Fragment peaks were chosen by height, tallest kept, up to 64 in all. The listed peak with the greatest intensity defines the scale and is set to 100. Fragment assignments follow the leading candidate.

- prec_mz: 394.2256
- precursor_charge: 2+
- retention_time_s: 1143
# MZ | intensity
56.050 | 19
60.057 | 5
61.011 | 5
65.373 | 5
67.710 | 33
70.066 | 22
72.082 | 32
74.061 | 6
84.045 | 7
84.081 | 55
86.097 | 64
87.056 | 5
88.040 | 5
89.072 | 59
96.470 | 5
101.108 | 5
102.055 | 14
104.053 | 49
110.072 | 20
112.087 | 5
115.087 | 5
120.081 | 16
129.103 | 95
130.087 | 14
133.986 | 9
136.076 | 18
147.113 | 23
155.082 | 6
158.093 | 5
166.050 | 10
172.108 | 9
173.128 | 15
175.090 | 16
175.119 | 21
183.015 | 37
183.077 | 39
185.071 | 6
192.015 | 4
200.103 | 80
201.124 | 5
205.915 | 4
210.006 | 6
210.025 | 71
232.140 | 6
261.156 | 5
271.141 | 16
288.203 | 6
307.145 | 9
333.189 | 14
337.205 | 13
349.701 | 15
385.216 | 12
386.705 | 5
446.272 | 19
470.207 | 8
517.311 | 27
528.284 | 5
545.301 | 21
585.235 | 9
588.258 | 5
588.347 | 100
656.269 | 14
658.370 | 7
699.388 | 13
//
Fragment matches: 74.06 (imm. T); 84.05 (imm. Q-NH3); 86.10 (imm. L/I); 112.09 (imm. R-NH3); 158.09 (y1-NH3); 172.11 (a2); 175.12 (y1); 183.08 (b2-NH3); 200.10 (b2); 232.14 (y2); 271.14 (b3); 333.19 (y3); 349.70 (y7-H2O 2+); 385.22 (precursor-H2O 2+); 446.27 (y4); 517.31 (y5); 588.35 (y6)
Best candidate: AQAALTGR, probability 0.99
Mods: none; Molecular formula: C32H58N12O11; Theoretical neutral mass: 786.4348 Da; Precursor error: +2.3 ppm; Bonds covered: 6 of 7; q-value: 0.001; Measured neutral mass: 786.437 Da

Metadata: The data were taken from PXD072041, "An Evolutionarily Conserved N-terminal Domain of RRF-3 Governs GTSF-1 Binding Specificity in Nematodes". Species in the dataset: Caenorhabditis briggsae and Pristionchus pacificus. Experimental condition: material: whole animals (gravid adults); genotype: wild type; treatment: IgG control (rabbit IgG); time: adult; extract: immunoprecipitation. Enzyme: trypsin. Instrument: Q Exactive Plus, HCD.